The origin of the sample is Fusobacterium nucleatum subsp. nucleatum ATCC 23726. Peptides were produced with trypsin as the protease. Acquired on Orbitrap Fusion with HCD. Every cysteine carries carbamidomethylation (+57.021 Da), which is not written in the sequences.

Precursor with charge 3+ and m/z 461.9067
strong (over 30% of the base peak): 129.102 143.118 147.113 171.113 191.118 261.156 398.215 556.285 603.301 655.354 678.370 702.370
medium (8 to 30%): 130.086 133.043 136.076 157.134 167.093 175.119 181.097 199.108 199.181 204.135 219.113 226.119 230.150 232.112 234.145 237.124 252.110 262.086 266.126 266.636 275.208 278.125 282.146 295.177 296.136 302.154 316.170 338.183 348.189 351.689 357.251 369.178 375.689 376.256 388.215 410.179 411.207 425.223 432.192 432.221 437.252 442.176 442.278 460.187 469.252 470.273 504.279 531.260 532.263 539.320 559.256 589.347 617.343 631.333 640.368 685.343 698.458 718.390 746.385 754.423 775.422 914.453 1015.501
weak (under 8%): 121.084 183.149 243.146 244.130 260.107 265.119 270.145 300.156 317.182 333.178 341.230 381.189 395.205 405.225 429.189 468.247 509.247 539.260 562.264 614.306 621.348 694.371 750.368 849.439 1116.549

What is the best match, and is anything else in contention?
GIPTTCVVSAHNK
How sure: very high

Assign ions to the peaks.
143.12 [a2], 129.10 [y1-H2O], 556.29 [y5], 261.16 [y2], 147.11 [y1], 171.11 [b2], 655.35 [y6], 398.22 [y3], 460.19 [internal-PTTC], 130.09 [y1-NH3], 296.14 [internal-SAH], 282.15 [internal-PTT-H2O], 469.25 [y4], 754.42 [y7], 559.26 [internal-PTTCV], 1015.50 [y9], 410.18 [internal-SAHN], 133.04 [immonium C(cam)], 914.45 [y8], 278.13 [internal-SAH-H2O], 381.19 [y3-NH3], 243.15 [y2-H2O], 1116.55 [y10], 300.16 [internal-PTT], 395.21 [internal-VSAH], 244.13 [y2-NH3], 539.26 [y5-NH3]
Likely also present: AIREFETYTKK (3+, m/z 462.59): 275.21 [y2], 341.23 [b3], 376.26 [y3], 470.27 [b4], 539.32 [y4], 617.34 [b5], 640.37 [y5], 746.39 [b6]